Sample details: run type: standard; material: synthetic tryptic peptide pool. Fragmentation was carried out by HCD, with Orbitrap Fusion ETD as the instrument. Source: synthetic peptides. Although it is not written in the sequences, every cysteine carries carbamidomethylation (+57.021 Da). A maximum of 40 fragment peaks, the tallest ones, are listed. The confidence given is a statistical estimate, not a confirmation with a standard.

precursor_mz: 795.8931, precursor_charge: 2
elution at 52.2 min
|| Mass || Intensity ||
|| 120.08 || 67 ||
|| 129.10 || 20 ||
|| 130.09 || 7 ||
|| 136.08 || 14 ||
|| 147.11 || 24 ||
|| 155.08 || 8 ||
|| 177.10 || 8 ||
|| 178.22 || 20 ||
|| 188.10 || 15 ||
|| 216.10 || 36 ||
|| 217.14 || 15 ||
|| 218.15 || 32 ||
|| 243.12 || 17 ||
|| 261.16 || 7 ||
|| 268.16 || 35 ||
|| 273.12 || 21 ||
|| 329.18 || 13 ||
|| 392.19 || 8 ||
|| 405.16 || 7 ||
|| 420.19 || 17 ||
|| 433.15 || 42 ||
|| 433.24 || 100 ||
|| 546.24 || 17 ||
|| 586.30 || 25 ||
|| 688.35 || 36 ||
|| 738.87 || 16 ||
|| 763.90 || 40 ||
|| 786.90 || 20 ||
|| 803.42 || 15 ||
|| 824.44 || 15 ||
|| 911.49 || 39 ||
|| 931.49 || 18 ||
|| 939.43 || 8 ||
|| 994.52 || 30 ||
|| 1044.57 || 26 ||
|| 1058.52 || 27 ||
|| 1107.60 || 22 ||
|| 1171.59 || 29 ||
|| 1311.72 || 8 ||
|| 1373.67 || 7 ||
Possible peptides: {"NTGFLM(ox)SSYKVEAK": "confident, 99%"}
Chemical formula: C70H111N17O23S
Calculated mass: 1589.7759 Da
Intensity explained: 62%
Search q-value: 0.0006
Neutral mass: 1589.772 Da
Peptide ends: one end was not made by the enzyme
Labelled peaks:
y1: 147.11
y2: 218.15
y7: 824.44
y8: 911.49
y9: 1058.52
y10: 1171.59
y10^2: 586.30
y12^2: 688.35
y13^2: 738.87
b2: 216.10
b3: 273.12
b4: 420.19
y1-H2O: 129.10
y1-NH3: 130.09
y3-H2O: 329.18
y9-CH4SO: 994.52
y10-CH4SO: 1107.60
a2: 188.10
a4: 392.19
precursor-CH4SO^2: 763.90
precursor-H2O^2: 786.90
int FL: 261.16
imm F: 120.08
imm Y: 136.08